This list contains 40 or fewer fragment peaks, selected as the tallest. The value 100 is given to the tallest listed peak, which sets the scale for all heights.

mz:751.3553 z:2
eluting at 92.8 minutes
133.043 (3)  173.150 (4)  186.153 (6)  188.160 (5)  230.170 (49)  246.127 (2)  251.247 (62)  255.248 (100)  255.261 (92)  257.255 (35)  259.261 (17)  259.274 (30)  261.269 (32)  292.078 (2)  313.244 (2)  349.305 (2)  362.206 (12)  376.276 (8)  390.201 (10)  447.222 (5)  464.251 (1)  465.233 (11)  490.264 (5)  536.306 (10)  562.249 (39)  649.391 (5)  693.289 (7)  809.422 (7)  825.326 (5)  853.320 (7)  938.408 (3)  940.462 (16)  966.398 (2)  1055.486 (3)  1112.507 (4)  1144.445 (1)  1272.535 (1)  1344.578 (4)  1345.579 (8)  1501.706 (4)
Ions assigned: 133.04 (Imm-C(cam)), 230.17 (tag ion), 362.21 (a1), 376.28 (y1), 390.20 (b1), 447.22 (b2), 536.31 (y2), 562.25 (b3), 649.39 (y3), 693.29 (b4), 809.42 (y4), 825.33 (a5), 853.32 (b5), 938.41 (a6), 940.46 (y5), 966.40 (b6), 1055.49 (y6), 1112.51 (y7), 1501.71 (p)
Candidate: [TMT6plex]-C[Carbamidomethyl]GN[Deamidated]MC[Carbamidomethyl]LC[Carbamidomethyl]K[TMT6plex] (almost certain)
PTMs: a TMT 6/10/11-plex tag on the N-terminus, carbamidomethylation on C1, deamidation on N3, carbamidomethylation on C5, carbamidomethylation on C7 and a TMT 6/10/11-plex tag on K8
Chemical formula: C54[13C]8H106N14[15N]2O18S4
Theoretical neutral mass: 1500.6963 Da
Bond coverage: 7 of 7
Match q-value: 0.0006
Protein: Uncharacterized protein (MGAL_10B060702, A0A8B6BUM0)
Protein positions: 33-40
Species: Mytilus galloprovincialis
Order not fixed by the main ion series: none

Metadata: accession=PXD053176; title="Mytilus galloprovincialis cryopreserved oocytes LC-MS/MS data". Origin (species): Mytilus galloprovincialis. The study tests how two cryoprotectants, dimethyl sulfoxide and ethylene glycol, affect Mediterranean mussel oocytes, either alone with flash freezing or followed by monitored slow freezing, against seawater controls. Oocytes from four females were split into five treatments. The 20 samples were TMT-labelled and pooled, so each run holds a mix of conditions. The protease here was trypsin. Instrument | LTQ Orbitrap Elite.